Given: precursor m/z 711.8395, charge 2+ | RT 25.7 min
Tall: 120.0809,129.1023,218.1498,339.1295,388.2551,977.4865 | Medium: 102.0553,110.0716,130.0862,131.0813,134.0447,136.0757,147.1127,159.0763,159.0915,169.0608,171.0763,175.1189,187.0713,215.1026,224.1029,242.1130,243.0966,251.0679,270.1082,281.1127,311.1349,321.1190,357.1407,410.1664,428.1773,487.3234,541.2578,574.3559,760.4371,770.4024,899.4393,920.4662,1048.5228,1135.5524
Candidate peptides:
#1 EGTSAGC(+57.02)WSVGLAK (99%)
Molecular formula: C60H95N17O21S; Monoisotopic mass: 1421.6609 Da; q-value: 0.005
Assignments: a1 = 102.06; y1-H2O = 129.10; y1-NH3 = 130.09; y1 = 147.11; a2 = 159.08; imm(W) = 159.09; b2-H2O = 169.06; b2 = 187.07; y2 = 218.15; b3-H2O = 270.11; b4-H2O = 357.14; y4 = 388.26; b5-H2O = 428.18; y5 = 487.32; y6 = 574.36; y7 = 760.44; y8 = 920.47; y9 = 977.49; y10 = 1048.52; y11 = 1135.55

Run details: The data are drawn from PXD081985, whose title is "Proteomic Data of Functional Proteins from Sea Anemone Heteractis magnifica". Experimental condition: organism: Heteractis magnifica; material: tentacle tissue. The sample was digested using trypsin. Instrument: Q Exactive (fragmentation by HCD).